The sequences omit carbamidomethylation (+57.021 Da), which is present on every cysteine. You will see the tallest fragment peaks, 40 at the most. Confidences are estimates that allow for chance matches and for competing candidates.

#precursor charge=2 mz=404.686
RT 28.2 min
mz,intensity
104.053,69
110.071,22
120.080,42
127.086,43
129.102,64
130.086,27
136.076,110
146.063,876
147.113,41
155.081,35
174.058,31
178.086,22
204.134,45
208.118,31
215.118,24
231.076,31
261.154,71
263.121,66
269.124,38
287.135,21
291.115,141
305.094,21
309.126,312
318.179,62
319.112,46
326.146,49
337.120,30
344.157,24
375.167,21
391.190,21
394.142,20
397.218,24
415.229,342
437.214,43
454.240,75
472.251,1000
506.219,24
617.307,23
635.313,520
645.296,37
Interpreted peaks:
m/z 147.11: y1
m/z 204.13: y2
m/z 261.15: y3
m/z 318.18: y4
m/z 415.23: y5
m/z 208.12: y5++
m/z 472.25: y6
m/z 635.31: y7
m/z 174.06: b1
m/z 337.12: b2
m/z 394.14: b3
m/z 129.10: y1-H2O
m/z 130.09: y1-NH3
m/z 319.11: b2-H2O
m/z 146.06: a1
m/z 309.13: a2
m/z 127.09: int. GP-CO
m/z 155.08: int. GP
m/z 269.12: int. GPGG
m/z 375.17: int. YGPG
m/z 104.05: immonium M
m/z 136.08: immonium Y
Suggested sequence: (ac)-MYGPGGGK
ID confidence: high
Monoisotopic mass: 807.3585 Da
Measured neutral mass: 807.357 Da

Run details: Sample organism: Homo sapiens. Digestion: trypsin. How were the ions fragmented? By HCD.